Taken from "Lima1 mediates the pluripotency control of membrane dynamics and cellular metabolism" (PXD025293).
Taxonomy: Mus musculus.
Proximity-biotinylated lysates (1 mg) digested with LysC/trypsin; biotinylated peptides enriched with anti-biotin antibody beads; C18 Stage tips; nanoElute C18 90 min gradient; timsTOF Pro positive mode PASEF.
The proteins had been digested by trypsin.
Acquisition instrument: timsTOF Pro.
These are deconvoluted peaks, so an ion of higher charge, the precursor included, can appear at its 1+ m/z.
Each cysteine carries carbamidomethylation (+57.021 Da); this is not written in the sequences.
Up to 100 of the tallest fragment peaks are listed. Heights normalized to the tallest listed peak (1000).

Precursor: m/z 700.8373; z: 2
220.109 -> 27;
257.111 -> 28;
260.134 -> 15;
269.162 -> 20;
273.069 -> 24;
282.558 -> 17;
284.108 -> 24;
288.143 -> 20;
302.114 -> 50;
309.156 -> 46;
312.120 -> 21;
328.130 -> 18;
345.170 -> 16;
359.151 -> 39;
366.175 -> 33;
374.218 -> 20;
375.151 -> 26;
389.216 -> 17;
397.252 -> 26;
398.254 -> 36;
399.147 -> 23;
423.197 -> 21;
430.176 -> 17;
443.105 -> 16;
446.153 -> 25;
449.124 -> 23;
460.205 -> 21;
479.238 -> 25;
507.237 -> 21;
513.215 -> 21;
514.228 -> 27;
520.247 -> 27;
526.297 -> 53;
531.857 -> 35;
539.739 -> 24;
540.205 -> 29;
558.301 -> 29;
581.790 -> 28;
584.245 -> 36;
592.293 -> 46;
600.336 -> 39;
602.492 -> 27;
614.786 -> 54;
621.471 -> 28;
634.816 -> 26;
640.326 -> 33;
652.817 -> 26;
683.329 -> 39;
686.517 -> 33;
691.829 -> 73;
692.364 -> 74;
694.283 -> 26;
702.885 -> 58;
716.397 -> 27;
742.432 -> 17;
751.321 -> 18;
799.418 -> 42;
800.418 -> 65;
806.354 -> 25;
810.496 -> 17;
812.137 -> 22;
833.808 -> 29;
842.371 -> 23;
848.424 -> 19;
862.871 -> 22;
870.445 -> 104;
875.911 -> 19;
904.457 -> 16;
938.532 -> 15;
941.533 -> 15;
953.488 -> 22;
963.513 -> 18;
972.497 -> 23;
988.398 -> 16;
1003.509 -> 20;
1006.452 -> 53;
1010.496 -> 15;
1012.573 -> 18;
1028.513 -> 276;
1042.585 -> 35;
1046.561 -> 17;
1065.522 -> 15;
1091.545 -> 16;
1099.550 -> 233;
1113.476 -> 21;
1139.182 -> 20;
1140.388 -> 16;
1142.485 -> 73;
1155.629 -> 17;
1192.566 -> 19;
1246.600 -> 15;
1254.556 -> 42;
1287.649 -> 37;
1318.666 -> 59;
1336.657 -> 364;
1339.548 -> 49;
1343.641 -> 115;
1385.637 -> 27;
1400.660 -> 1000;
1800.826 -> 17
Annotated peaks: y3 (397.252), y4 (526.297), y6 (799.418), y7 (870.445), y9 (1028.513), y10 (1099.550), y11 (1246.600), y12 (1343.641), b3 (302.114), b5 (430.176), b12 (1254.556), y8-H2O (953.488), y9-H2O (1010.496), y11-H2O++ (614.786), b3-H2O (284.108), b4-CH4SO (309.156), b5-CH4SO (366.175), b6-H2O (513.215), b7-H2O (584.245), precursor-H2O++ (691.829), precursor (1400.660)
Possible sequences:
1) GPM(ox)AGTASWEHIK | 99%
Molecular formula: C61H93N17O19S | Calculated mass: 1399.6554 Da | Mass error: +3.3 ppm | Matched intensity: 48% | Bonds covered: 10 of 12 | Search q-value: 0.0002 | Source protein: tRNA-dihydrouridine(16/17) synthase [NAD(P)(+)]-like (Dus1l, Q8C2P3) | Residues: 183-195 | Species: Mus musculus | Neutral mass: 1399.660 Da